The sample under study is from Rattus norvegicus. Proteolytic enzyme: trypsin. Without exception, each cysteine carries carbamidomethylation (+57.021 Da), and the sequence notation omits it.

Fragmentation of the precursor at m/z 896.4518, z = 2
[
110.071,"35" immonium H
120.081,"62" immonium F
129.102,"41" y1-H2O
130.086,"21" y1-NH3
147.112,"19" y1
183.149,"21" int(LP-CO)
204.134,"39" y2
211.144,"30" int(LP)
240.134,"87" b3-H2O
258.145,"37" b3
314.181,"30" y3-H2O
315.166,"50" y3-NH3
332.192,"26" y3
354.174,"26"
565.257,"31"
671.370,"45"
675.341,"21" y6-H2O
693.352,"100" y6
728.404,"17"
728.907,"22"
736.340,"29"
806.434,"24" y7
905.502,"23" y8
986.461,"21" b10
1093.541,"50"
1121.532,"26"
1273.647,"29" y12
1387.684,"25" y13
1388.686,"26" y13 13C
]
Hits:
1) GSIFNSGSHVLPLEQGK + a sodium ion in place of a proton (+21.982 Da) (site open) (high)
Measured neutral mass: 1790.889 Da